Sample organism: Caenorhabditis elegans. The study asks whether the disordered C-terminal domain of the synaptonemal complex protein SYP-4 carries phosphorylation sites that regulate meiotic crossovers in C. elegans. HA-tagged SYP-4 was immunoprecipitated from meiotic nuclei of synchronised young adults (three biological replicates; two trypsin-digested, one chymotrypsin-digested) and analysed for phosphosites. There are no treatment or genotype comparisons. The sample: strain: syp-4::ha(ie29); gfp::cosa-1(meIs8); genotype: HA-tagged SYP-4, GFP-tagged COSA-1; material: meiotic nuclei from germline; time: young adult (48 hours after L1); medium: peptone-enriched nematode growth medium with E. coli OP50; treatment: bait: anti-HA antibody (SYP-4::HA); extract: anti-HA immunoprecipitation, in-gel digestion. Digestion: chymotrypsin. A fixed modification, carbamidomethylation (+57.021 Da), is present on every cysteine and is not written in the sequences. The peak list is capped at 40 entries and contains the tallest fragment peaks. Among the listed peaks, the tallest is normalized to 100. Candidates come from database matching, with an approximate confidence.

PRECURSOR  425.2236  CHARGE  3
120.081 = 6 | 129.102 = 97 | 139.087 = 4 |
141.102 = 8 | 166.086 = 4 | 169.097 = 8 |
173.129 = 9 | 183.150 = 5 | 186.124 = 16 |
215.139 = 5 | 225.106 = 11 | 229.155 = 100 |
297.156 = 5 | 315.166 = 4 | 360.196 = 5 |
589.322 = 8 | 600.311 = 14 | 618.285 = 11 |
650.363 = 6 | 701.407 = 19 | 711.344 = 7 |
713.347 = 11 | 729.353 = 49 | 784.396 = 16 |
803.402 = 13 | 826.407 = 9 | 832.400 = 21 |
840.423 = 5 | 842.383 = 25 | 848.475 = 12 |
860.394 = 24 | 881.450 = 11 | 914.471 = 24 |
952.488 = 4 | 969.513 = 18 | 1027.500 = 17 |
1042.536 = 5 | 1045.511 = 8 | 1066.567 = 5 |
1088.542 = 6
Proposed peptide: GKEEREGKMPL
Est. probability: 0.99
Modifications: none; Mass error: -0.5 ppm; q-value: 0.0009; Protein match: Galectin (lec-5, G5EFI4); Position in protein: 244-254; Protein's organism: Caenorhabditis elegans; Order not shown by the fragments: G1-K2, E4-R5, G7-K8, P10-L11
Ions assigned:
229.155	y2
729.353	b6
914.471	b8
1027.500	b9-H2O
186.124	b2
600.311	b5
1045.511	b9
169.097	b2-NH3
711.344	b6-H2O
1088.542	y9
297.156	b3-H2O
360.196	y3
315.166	b3